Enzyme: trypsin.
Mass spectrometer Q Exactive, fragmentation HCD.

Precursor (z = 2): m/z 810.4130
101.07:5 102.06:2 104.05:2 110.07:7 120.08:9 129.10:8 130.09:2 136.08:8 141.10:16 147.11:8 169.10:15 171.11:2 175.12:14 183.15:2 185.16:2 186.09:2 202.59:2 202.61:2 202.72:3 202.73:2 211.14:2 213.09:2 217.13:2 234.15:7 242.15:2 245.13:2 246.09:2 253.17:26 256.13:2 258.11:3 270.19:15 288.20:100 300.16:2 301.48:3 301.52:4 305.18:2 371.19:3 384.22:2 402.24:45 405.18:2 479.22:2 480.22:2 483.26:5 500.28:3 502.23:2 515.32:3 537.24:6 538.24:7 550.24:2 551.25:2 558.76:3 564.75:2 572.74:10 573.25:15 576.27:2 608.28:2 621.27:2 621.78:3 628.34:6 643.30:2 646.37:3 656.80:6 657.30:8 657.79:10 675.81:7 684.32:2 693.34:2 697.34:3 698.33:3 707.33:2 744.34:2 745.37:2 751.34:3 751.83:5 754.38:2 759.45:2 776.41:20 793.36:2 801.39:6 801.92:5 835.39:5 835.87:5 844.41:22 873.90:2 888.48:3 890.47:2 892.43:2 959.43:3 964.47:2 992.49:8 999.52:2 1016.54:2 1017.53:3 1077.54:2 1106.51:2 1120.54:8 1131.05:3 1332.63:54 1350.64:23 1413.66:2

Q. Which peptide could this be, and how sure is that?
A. IRPFFDSEQPDLR
Estimated confidence: very high

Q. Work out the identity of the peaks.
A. y1 175.12 | y2 288.20 | y4 500.28 | y5 628.34 | y7 844.41 | y8 959.43 | y8^2+ 480.22 | y9 1106.51 | y11 1350.64 | y11^2+ 675.81 | b2 270.19 | b6 776.41 | b8 992.49 | b9 1120.54 | b11 1332.63 | y4-17 483.26 | b2-17 253.17 | precursor-18^2+ 801.39 | internal PD 213.09 | internal EQ 258.11 | immonium Q 101.07 | immonium E 102.06 | immonium F 120.08

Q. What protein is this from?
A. Maestro heat like repeat family member 1 (LOC101749352, A0A8V0YAY2, Gallus gallus), residues 1616 to 1628.

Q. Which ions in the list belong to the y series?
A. y1, y2, y4, y5, y7, y8, y9 and y11.

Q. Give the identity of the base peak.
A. The peak at m/z 288.20 is assigned to y2, which represents the last 2 residues (LR), charge 1+.

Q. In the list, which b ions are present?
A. b2, b6, b8, b9 and b11.